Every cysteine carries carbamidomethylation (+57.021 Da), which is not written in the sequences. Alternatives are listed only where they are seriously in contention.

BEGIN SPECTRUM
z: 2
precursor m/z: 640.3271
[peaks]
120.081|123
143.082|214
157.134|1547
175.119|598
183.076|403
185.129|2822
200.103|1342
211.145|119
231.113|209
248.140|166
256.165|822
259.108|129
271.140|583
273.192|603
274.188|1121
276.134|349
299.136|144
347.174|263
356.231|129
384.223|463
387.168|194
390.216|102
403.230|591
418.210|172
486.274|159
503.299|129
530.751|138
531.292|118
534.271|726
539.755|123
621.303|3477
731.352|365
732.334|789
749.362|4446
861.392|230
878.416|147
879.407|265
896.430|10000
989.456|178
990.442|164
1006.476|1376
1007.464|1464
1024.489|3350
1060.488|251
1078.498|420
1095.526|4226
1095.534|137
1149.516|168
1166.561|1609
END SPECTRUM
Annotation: y(1) (175.119) | y(2) (274.188) | y(3) (403.230) | y(4) (534.271) | y(5) (621.303) | y(6) (749.362) | y(7) (896.430) | y(8) (1024.489) | y(9) (1095.526) | y(10) (1166.561) | b(2) (185.129) | b(3) (256.165) | b(4) (384.223) | b(5) (531.292) | b(9) (1006.476) | y(6)-H2O (731.352) | y(6)-NH3 (732.334) | y(7)-H2O (878.416) | y(7)-NH3 (879.407) | y(8)-NH3 (1007.464) | y(9)-NH3 (1078.498) | y(9)-NH3^2 (539.755) | a(2) (157.134) | a(4) (356.231) | a(5) (503.299) | int(AA) (143.082) | int(AQ) (200.103) | int(QF-CO) (248.140) | int(AAQ) (271.140) | int(QF) (276.134) | int(AQF) (347.174) | int(AAQF) (418.210) | imm(F) (120.081)
Best hit: LAAQFQSMEVR, probability 99%
Modifications: none
Chemical formula: C55H90N16O17S
Monoisotopic mass: 1278.6391 Da
Error: +0.5 ppm
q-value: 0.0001
Stretches of unproven order: none

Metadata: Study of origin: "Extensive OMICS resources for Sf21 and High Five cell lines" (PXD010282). Organisms in this study: Spodoptera frugiperda and Trichoplusia ni. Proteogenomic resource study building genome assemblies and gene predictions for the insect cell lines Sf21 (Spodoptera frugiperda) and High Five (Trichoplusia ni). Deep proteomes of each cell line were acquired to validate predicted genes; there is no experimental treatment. The peptides result from digestion with trypsin. The peak lists were processed by MaxQuant, which moves fragments of known charge to their 1+ m/z.